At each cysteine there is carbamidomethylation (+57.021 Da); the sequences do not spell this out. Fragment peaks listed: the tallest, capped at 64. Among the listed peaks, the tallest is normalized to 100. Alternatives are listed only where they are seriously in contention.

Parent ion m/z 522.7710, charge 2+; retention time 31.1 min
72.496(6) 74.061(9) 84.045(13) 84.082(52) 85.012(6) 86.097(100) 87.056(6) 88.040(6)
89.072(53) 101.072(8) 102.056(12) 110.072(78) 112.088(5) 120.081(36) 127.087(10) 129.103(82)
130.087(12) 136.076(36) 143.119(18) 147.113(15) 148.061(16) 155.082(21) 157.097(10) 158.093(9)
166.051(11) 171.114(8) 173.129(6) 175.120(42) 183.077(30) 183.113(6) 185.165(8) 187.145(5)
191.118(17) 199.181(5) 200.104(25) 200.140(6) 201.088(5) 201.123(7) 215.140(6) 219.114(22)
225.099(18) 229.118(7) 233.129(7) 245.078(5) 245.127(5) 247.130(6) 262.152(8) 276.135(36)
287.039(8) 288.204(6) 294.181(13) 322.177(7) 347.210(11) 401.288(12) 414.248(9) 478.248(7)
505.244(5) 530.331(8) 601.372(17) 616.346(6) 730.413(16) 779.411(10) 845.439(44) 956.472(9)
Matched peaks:
* 84.05 = imm E-18
* 86.10 = imm L/I
* 88.04 = imm D
* 101.07 = imm Q
* 102.06 = imm E
* 112.09 = imm R-17
* 158.09 = y1-17
* 175.12 = y1
* 183.08 = b2-17
* 200.10 = b2
* 288.20 = y2
* 401.29 = y3
* 478.25 = y8-18(2+)
* 530.33 = y4
* 601.37 = y5
* 730.41 = y6
* 845.44 = y7
* 956.47 = y8-17
Match: AQDEAELIR
Confidence: 99%
Elemental formula: C43H73N13O17 | Theoretical neutral mass: 1043.5247 Da | Mass error: +2.6 ppm | Source protein: ATP synthase subunit b (atpF, A0A2C9CAF7) | Observed mass: 1043.527 Da | Stretches of unproven order: A1-Q2

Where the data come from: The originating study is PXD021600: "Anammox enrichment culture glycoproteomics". Species listed for the study: Candidatus Kuenenia stuttgartensis and Candidatus Brocadia sapporoensis. Sample conditions: material: enrichment culture biomass. Enzymatic digestion was performed using trypsin. Instrument: Q Exactive (fragmentation by HCD).